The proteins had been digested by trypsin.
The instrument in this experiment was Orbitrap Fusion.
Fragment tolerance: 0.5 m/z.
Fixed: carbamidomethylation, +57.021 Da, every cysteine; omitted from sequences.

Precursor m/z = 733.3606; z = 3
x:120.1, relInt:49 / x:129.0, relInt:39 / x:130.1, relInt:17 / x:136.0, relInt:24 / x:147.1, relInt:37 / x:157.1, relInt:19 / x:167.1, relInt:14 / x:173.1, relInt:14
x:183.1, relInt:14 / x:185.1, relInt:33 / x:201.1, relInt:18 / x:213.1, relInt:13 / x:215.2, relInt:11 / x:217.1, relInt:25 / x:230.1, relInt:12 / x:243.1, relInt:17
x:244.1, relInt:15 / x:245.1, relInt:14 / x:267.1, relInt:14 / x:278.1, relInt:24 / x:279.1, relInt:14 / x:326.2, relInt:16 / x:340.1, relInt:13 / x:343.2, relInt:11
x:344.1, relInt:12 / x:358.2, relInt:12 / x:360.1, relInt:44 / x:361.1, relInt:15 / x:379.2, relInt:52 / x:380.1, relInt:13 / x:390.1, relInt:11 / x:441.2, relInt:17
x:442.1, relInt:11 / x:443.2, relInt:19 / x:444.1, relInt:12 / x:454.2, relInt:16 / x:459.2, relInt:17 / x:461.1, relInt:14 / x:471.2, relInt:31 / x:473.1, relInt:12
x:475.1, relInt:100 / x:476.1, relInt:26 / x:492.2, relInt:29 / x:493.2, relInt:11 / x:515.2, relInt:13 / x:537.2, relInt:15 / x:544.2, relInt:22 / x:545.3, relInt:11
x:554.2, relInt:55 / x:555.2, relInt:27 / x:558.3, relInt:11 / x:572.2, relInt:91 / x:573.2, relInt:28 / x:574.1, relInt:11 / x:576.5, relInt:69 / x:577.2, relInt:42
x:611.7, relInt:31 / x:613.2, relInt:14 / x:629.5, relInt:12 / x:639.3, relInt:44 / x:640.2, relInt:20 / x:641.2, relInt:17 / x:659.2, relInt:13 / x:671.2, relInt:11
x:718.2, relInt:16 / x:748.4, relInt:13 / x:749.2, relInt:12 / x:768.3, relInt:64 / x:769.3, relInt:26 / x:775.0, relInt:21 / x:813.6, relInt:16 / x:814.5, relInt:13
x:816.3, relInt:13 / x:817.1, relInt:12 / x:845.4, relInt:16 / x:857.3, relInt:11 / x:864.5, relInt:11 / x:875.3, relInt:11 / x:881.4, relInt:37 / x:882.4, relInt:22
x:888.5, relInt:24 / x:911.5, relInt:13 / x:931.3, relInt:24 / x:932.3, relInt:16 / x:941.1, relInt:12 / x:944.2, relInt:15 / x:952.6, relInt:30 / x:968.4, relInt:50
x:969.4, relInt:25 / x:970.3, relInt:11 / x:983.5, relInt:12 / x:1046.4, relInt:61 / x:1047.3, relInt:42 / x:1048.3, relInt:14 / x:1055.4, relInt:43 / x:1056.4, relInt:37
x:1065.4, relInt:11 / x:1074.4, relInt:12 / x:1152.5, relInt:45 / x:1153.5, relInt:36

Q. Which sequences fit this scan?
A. KNDITPFDDPSSLEFLTMK
Est. probability: 99%

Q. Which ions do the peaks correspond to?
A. {"b(5) or b(10)²⁺": 572.2, "y(10)²⁺": 576.5, "y(6)": 768.3, "b(9)": 1046.4, "b(5)-H2O": 554.2, "y(3)": 379.2, "y(8)": 968.4, "imm. F": 120.1, "y(10)": 1152.5, "y(5)": 639.3, "y(9)": 1055.4, "b(9) M+1": 1047.3, "y(1)-H2O": 129.0, "y(1)": 147.1, "y(9) M+1": 1056.4, "y(7)": 881.4, "y(10) M+1": 1153.5, "b(4)": 471.2, "y(4)": 492.2, "y(6) M+1": 769.3, "y(8) M+1": 969.4, "y(2)": 278.1, "b(8)": 931.3, "y(7) M+1": 882.4, "a(5)": 544.2, "y(5) M+1": 640.2, "a(4)": 443.2, "b(2)": 243.1, "b(4)-NH3": 454.2, "b(8) M+1": 932.3, "b(7)": 816.3, "y(3) M+1": 380.1, "b(12)²⁺": 659.2, "b(3)": 358.2, "y(15)²⁺": 864.5, "y(4) M+1": 493.2}

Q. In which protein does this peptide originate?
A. Ribosome production factor 2 homolog (Non3, Q9VEB3, Drosophila melanogaster), residues 65 to 83 (not unique: other genes encoding it, 1).

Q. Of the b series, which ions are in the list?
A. b2, b3, b4, b7, b8, b9 and b12.

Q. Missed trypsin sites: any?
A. No cut occurred after K1, so the count is 1.